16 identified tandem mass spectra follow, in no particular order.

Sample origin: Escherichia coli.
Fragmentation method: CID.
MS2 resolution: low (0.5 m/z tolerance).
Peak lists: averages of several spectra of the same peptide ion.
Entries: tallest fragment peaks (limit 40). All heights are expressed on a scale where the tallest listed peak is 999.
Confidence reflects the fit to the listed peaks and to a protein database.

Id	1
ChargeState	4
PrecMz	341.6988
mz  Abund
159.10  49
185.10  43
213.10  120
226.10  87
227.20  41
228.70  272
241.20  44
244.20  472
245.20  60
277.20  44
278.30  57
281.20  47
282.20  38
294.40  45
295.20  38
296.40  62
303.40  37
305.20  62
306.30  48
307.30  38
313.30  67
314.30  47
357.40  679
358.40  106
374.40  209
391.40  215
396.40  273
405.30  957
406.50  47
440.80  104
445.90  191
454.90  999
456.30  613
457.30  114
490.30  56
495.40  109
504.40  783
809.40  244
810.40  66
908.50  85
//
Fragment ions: 244.20: y2 +PK, 357.40: y3 +I, 456.30: y4 +V, 228.70: y4^2, 278.30: y5^2 +V, 809.40: b7, 405.30: b7^2, 908.50: b8 +V, 454.90: b8^2, 504.40: b9^2 +V, 226.10: y2-H2O, 396.40: b7-H2O^2, 445.90: b8-H2O^2, 495.40: b9-H2O^2, 358.40: y3 M+1, 457.30: y4 M+1, 810.40: b7 M+1
Best match: WHLDSGLVVIPK - 0.90

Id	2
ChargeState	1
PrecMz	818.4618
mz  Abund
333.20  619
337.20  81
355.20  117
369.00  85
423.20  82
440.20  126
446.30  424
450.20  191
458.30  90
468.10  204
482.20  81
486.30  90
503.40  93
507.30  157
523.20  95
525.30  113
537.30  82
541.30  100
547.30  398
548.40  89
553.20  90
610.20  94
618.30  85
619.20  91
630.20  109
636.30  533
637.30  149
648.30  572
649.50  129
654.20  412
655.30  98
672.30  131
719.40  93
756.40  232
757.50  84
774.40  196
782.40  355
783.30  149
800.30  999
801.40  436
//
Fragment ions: 333.20: y3 +GEK, 446.30: y4 +I, 547.30: y5 +T, 648.30: y6 +T, 719.40: y7 +A, 486.30: b5, 672.30: b7 +GE, 355.20: b4-H2O, 525.30: b6-H2O, 654.20: b7-H2O, 458.30: a5, 548.40: y5 M+1, 655.30: b7-H2O M+1
Best match: VATTIGEK - 0.99

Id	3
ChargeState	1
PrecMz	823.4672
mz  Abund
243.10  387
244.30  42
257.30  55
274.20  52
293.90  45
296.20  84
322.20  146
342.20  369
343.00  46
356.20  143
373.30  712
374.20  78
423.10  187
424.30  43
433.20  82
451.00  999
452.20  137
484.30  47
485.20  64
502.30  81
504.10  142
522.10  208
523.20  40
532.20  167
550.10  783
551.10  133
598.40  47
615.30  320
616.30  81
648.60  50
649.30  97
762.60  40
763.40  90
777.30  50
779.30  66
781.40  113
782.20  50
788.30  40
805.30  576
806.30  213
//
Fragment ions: 373.30: y3 +VVR, 502.30: y4 +E, 615.30: y5 +L, 322.20: b3 +Q[Gln->pyro-Glu]PL, 451.00: b4 +E, 550.10: b5 +V, 649.30: b6 +V, 356.20: y3-NH3, 433.20: b4-H2O, 532.20: b5-H2O, 423.10: a4, 522.10: a5, 805.30: precursor-H2O, 374.20: y3 M+1, 551.10: b5 M+1, 616.30: y5 M+1
Best match: Q[Gln->pyro-Glu]PLEVVR - 0.99

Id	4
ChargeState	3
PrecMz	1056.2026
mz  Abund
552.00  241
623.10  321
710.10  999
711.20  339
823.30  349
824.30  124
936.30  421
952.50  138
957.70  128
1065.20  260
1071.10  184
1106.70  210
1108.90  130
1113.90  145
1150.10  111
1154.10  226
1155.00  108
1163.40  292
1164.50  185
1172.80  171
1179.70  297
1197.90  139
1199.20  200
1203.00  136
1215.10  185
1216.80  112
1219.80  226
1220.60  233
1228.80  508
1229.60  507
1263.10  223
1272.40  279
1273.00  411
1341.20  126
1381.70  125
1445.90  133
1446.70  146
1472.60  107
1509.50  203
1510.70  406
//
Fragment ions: 552.00: y4, 623.10: y5 +A, 710.10: y6 +S, 823.30: y7 +I, 936.30: y8 +L, 1065.20: y9 +E, 1509.50: y13, 952.50: b18^2, 1172.80: b22^2, 1228.80: b23^2 +I, 1273.00: b24^2 +S, 1381.70: b26^2 +AM[Oxidation], 1446.70: b27^2 +E, 1510.70: b28^2 +E, 1163.40: b22-H2O^2, 711.20: y6 M+1, 824.30: y7 M+1
Best match: SITKDQIIEAVAAMSVMDVVELISAM[Oxidation]EEK - 0.90

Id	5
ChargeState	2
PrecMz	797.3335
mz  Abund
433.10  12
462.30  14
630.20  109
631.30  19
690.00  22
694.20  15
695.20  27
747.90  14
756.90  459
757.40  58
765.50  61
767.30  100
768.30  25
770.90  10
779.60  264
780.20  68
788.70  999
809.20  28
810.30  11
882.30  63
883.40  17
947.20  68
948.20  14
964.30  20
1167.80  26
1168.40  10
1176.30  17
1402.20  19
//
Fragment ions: 630.20: y6, 767.30: y7 +H, 882.30: y8 +D, 690.00: y12^2, 964.30: b8, 433.10: b4-NH3, 694.20: b6-H2O, 695.20: b6-NH3, 809.20: b7-H2O, 947.20: b8-NH3, 788.70: precursor-H2O^2, 631.30: y6 M+1, 768.30: y7 M+1, 883.40: y8 M+1, 948.20: b8-NH3 M+1
Best match: QSSM[Oxidation]FDDHPASAER - 0.90

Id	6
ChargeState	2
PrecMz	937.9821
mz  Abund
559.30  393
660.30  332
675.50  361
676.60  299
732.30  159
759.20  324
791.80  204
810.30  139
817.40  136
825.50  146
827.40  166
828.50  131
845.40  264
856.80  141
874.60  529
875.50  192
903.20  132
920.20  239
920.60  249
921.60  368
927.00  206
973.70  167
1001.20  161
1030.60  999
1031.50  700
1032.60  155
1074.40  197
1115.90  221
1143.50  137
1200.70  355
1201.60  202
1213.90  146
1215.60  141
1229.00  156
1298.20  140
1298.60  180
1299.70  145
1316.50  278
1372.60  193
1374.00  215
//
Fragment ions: 559.30: y5, 660.30: y6 +T, 759.20: y7 +V, 874.60: y8 +D, 973.70: y9 +V, 1030.60: y10 +G, 1143.50: y11 +I, 1200.70: y12 +G, 1372.60: y14 +GD, 675.50: b6, 732.30: b7 +G, 845.40: b8 +I, 1215.60: b12, 1316.50: b13 +T, 827.40: b8-H2O, 817.40: a8, 1298.60: b13-H2O or y13-NH3, 875.50: y8 M+1, 1031.50: y10 M+1, 1201.60: y12 M+1
Best match: PYIEGDGIGVDVTPAMLK - 0.99

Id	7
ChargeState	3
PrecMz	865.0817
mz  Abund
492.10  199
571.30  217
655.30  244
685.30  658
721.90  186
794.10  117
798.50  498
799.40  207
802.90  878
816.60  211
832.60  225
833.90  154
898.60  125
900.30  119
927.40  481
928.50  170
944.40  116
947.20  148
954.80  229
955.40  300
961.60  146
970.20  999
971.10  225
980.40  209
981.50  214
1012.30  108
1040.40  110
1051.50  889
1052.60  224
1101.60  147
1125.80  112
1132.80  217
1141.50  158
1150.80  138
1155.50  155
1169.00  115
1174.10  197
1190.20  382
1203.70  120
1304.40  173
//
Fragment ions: 571.30: y5, 685.30: y6 +N, 798.50: y7 +I, 927.40: y8 +E, 1040.40: y9 +I, 1155.50: y10 +D, 970.20: y17^2, 1051.50: y18^2 +Y, 492.10: b5, 655.30: b6 +Y, 980.40: b9 +PEV, 833.90: b15^2, 898.60: b16^2 +E, 955.40: b17^2 +I, 799.40: y7 M+1, 928.50: y8 M+1
Best match: SSAFVYPEVDDDIDIEINPADLR - 0.90

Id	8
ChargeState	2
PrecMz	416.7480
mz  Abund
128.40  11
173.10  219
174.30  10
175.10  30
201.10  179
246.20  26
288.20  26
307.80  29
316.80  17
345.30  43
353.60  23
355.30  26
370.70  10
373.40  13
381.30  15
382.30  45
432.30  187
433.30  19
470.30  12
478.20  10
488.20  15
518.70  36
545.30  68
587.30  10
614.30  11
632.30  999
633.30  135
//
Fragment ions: 175.10: y1 +R, 246.20: y2 +A, 345.30: y3 +V, 432.30: y4 +S, 545.30: y5 +L, 632.30: y6 +S, 201.10: b2 +VT, 288.20: b3 +S, 307.80: y6-H2O^2, 173.10: a2, 433.30: y4 M+1, 633.30: y6 M+1
Best match: VTSLSVAR - 0.90; else SLSTVAVR - 0.10
More than one sequence is compatible with the scan.

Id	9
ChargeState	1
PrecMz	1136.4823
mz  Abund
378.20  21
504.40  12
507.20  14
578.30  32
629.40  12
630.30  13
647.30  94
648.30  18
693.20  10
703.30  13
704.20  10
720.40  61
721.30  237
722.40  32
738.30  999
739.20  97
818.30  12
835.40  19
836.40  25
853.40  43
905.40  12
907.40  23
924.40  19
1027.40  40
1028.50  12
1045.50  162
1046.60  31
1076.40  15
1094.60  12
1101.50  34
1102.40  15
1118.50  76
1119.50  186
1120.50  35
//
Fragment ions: 578.30: y5, 738.30: y6 +C[Carbamidomethyl], 853.40: y7 +D, 721.30: y6-NH3, 1118.50: precursor-H2O, 1119.50: precursor-NH3, 722.40: y6-NH3 M+1, 739.20: y6 M+1
Best match: VIADC[Carbamidomethyl]GC[Carbamidomethyl]EGR - 0.99

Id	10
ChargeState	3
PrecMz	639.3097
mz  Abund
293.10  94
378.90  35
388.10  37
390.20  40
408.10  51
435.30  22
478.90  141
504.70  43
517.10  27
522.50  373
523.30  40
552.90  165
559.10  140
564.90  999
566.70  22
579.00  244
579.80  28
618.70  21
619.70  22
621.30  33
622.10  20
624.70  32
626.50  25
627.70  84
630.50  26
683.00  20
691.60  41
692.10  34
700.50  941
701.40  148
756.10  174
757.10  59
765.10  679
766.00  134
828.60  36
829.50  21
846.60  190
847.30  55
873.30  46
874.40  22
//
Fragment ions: 390.20: y3 +SKR, 478.90: y8^2, 522.50: y9^2 +S, 579.00: y10^2 +L, 700.50: y12^2 +DQ, 765.10: y13^2 +E, 846.60: y14^2 +Y, 564.90: y14^3, 388.10: b3 +Q[Gln->pyro-Glu]IY, 517.10: b4 +E, 873.30: b7 +DQL, 756.10: y6 or y13-H2O^2, 874.40: b7 M+1
Best match: Q[Gln->pyro-Glu]IYEDQLSSLHNDSKR - 0.99

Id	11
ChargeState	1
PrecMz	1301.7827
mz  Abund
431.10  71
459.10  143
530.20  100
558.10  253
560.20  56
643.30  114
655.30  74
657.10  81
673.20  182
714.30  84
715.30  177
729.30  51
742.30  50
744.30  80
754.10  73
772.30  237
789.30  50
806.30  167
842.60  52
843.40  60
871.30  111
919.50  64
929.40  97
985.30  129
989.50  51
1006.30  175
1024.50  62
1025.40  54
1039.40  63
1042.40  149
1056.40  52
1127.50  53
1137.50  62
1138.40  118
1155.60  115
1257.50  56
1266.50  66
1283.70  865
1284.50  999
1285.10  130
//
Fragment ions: 530.20: y5, 643.30: y6 +L, 806.30: y7 +Y, 919.50: y8 +I, 1006.30: y9 +S, 772.30: b7, 871.30: b8 +V, 985.30: b9 +N, 1042.40: b10 +G, 1155.60: b11 +I, 1024.50: b10-H2O, 1137.50: b11-H2O, 744.30: a7, 1283.70: precursor-H2O, 1284.50: precursor-NH3
Best match: VPVSIYLVNGIK - 0.99

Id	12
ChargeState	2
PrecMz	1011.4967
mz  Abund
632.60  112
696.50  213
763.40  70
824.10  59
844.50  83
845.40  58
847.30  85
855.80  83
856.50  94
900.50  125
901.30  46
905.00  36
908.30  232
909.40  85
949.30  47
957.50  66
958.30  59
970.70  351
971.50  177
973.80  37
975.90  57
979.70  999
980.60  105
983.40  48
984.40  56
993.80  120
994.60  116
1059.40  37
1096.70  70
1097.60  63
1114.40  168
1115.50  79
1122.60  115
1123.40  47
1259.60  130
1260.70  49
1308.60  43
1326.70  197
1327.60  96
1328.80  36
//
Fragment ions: 696.50: y5, 1122.60: y9, 1259.60: y10 +H, 763.40: b7, 900.50: b8 +H, 1326.70: b12, 983.40: b9-H2O, 984.40: b9-NH3, 1096.70: b10-H2O, 1308.60: b12-H2O, 1123.40: y9 M+1, 1260.70: y10 M+1, 1327.60: b12 M+1
Best match: PVDVNTHHTLPDFIM[Oxidation]NR - 0.90

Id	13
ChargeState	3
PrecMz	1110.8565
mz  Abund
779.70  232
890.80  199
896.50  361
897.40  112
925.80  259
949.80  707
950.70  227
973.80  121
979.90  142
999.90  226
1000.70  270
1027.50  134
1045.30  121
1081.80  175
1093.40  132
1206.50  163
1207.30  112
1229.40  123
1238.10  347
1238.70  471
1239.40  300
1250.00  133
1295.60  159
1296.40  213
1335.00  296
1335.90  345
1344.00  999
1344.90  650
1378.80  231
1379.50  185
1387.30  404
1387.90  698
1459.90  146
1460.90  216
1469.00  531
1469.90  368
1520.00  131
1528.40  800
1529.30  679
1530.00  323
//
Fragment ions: 1045.30: y8, 779.70: y12^2, 949.80: y15^2 +PQD, 999.90: y16^2 +T, 1081.80: y17^2 +Y, 1238.10: y20^2 +GQQ, 1344.00: y22^2 +PN, 1387.30: y23^2 +S, 1469.00: y24^2 +Y, 1528.40: b26^2, 1027.50: y8-H2O, 1459.90: y24-H2O^2, 896.50: y22^3 or b9-NH3
Best match: Q[Gln->pyro-Glu]IGIYSPNGQQYTPQDREQVAYYKEDEK - 0.90

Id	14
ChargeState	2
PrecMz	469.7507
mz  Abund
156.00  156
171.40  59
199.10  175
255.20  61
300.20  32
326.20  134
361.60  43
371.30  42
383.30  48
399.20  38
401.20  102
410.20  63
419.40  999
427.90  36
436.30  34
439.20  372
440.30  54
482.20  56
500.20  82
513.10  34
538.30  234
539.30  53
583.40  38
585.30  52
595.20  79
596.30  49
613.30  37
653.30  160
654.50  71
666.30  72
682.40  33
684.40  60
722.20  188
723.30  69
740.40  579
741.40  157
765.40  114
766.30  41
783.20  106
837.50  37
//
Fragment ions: 156.00: y1 +H, 255.20: y2 +V, 326.20: y3 +A, 439.20: y4 +L, 538.30: y5 +V, 653.30: y6 +D, 740.40: y7 +S, 837.50: y8 +P, 419.40: y8^2, 199.10: b2 +TP, 401.20: b4 +SD, 500.20: b5 +V, 613.30: b6 +L, 684.40: b7 +A, 482.20: b5-H2O, 595.20: b6-H2O, 666.30: b7-H2O, 765.40: b8-H2O, 585.30: a6, 440.30: y4 M+1, 539.30: y5 M+1, 741.40: y7 M+1, 766.30: b8-H2O M+1
Best match: TPSDVLAVH - 0.99

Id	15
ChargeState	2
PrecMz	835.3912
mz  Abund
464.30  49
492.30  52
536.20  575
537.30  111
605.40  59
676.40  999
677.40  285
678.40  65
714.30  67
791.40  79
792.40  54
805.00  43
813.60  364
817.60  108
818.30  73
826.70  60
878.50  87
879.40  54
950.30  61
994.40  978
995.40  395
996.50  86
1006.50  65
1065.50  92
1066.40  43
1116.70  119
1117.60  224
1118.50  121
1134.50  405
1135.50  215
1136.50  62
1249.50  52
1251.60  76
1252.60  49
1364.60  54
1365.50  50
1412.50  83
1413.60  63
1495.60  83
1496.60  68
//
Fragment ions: 605.40: y4, 676.40: y5 +A, 791.40: y6 +D, 878.50: y7 +S, 1006.50: y8 +Q, 1134.50: y9 +Q, 1249.50: y10 +D, 1412.50: y11 +Y, 536.20: b4, 792.40: b6 +QQ, 879.40: b7 +S, 994.40: b8 +D, 1065.50: b9 +A, 1251.60: b10 +W, 1364.60: b11 +I, 1495.60: b12 +M, 1117.60: y9-NH3, 537.30: b4 M+1, 677.40: y5 M+1, 995.40: b8 M+1, 1066.40: b9 M+1, 1118.50: y9-NH3 M+1, 1135.50: y9 M+1, 1252.60: b10 M+1, 1365.50: b11 M+1, 1413.60: y11 M+1, 1496.60: b12 M+1
Best match: TRYDQQSDAWIMR - 0.99

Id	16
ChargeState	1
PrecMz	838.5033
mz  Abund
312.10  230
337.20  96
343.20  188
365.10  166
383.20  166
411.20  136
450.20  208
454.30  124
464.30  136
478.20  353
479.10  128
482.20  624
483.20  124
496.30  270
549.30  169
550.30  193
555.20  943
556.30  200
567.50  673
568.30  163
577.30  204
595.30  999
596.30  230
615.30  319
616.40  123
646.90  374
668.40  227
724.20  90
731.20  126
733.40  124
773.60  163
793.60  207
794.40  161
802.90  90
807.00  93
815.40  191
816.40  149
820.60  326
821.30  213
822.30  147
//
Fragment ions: 343.20: y3 +VPK, 555.20: y5 +PD, 668.40: y6 +L, 496.30: b5, 595.30: b6 +V, 478.20: b5-H2O, 577.30: b6-H2O, 820.60: precursor-H2O, 479.10: b5-H2O M+1, 556.30: y5 M+1, 596.30: b6 M+1
Best match: VALPDVPK - 0.99